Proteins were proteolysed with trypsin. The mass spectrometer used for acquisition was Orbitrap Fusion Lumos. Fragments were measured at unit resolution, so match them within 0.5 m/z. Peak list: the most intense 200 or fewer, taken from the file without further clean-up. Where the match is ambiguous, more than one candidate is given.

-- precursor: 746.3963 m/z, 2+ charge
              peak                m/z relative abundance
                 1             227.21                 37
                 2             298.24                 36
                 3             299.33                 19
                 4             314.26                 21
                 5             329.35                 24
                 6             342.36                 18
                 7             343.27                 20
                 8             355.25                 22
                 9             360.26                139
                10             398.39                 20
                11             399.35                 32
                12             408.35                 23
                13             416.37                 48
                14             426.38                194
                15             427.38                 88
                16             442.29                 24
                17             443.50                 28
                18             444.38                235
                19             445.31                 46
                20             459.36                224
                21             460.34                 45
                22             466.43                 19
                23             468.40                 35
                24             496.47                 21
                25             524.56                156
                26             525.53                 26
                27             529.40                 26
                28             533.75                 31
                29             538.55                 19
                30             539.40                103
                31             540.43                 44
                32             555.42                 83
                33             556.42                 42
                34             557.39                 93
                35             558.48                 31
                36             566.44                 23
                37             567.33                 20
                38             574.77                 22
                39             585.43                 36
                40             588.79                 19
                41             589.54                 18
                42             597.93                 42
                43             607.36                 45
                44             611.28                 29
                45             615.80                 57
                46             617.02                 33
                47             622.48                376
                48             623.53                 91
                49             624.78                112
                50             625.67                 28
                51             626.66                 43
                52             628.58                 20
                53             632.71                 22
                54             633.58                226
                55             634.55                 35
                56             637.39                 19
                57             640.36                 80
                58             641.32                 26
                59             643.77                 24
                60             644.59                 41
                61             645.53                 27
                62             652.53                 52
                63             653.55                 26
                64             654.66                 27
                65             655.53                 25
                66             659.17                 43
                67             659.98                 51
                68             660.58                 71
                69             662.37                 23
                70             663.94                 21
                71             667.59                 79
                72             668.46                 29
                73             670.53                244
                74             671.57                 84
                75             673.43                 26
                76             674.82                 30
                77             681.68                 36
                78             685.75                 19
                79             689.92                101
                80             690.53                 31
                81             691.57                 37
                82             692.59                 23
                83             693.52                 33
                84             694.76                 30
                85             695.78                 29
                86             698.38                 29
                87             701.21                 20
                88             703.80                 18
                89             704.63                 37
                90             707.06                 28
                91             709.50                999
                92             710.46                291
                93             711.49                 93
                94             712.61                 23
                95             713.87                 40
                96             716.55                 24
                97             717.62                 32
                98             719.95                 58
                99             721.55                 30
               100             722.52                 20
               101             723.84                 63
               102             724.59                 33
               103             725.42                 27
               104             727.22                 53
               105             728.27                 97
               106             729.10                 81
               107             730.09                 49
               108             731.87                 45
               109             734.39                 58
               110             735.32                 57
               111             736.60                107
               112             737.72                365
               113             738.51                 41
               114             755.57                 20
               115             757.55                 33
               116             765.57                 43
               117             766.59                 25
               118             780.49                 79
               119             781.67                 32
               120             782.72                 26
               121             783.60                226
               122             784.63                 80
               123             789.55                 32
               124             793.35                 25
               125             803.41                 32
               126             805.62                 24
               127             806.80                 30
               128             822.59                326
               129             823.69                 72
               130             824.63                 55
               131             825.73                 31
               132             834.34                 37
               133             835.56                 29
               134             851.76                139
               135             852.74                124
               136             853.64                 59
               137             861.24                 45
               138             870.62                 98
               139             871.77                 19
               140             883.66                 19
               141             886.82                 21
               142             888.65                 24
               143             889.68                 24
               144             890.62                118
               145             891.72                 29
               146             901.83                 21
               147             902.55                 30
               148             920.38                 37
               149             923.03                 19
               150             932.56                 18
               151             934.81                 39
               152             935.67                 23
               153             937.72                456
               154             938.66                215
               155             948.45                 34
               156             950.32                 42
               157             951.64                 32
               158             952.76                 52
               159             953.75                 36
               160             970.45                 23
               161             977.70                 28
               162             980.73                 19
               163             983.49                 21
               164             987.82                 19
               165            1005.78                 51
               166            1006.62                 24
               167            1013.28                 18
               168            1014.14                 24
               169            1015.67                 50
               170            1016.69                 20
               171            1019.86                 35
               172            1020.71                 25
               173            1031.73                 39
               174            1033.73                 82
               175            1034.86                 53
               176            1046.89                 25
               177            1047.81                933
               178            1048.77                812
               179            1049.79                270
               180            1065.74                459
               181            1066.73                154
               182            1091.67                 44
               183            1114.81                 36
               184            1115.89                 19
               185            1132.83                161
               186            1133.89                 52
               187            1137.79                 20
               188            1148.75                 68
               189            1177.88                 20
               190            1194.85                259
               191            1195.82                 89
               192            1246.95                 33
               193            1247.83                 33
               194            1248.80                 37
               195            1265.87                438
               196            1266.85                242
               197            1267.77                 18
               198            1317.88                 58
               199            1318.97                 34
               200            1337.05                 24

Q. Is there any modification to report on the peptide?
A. Negative.

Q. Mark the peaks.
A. 360.26 y3 +NAR | 459.36 y4 +V | 622.48 y5 +Y | 709.50 y6 +S | 822.59 y7 +I | 937.72 y8 +D | 1065.74 y9 +Q | 1194.85 y10 +E | 1265.87 y11 +A | 633.58 y11++ | 555.42 b5 | 670.53 b6 +D | 783.60 b7 +I | 870.62 b8 +S | 1033.73 b9 +Y | 1132.83 b10 +V | 1246.95 b11 +N | 1317.88 b12 +A | 691.57 y6-H2O | 524.56 y9-H2O++ | 652.53 b6-H2O | 765.57 b7-H2O | 1015.67 b9-H2O | 737.72 parent-H2O++ | 460.34 y4 M+1 | 623.53 y5 M+1 | 671.57 b6 M+1 | 710.46 y6 M+1 | 784.63 b7 M+1 | 823.69 y7 M+1 | 871.77 b8 M+1 | 938.66 y8 M+1 | 1034.86 b9 M+1 | 1066.73 y9 M+1 | 1133.89 b10 M+1 | 1195.82 y10 M+1 | 1266.85 y11 M+1 | 1318.97 b12 M+1

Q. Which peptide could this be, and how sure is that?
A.
1. ILAEQDISYVNAR	high

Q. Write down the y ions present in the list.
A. y3, y4, y5, y6, y7, y8, y9, y10 and y11.

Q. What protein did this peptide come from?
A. NADH dehydrogenase [ubiquinone] 1 alpha subcomplex subunit 13 (SELMODRAFT_167299, D8R2I3), residues 88 to 100.

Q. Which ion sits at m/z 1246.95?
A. Ion b11 is the peak at m/z 1246.95: the first 11 residues (ILAEQDISYVN), charge 1+.

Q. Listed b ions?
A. b5, b6, b7, b8, b9, b10, b11 and b12.